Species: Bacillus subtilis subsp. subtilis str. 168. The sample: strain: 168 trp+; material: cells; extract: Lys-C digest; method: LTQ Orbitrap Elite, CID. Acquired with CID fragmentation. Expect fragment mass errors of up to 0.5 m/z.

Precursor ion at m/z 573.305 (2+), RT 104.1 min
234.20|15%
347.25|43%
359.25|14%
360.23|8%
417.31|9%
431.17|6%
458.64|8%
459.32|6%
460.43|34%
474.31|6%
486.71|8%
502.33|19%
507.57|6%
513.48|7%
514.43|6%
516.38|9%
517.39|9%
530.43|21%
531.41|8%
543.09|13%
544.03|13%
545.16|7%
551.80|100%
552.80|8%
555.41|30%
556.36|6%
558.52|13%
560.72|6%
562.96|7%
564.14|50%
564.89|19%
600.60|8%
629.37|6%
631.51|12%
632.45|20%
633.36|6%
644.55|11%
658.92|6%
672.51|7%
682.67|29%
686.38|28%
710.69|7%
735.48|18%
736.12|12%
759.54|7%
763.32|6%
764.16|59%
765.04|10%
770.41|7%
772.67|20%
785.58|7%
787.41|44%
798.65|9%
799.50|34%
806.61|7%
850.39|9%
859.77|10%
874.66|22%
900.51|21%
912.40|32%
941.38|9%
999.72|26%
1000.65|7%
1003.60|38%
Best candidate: (+43.01)-VEDDALILSK (high)
Modifications: carbamylation on the N-terminus
Chemical formula: C49H84N12O19
Matched intensity: 33%
Bonds covered: 8 of 9
Precursor neutral mass: 1144.595 Da
Interpreted peaks: parent-H2O++ 564.14, y3+ 347.25, y9+ 1003.60, y4+ 460.43, b7+ 799.50, b6+ 686.38, b9+ 999.72, y8+ 874.66, b4+ or y9++ 502.33, y2+ 234.20, a3+ 359.25, y6+ 644.55, y7+ 759.54, b9+ M+1 1000.65, a4+ 474.31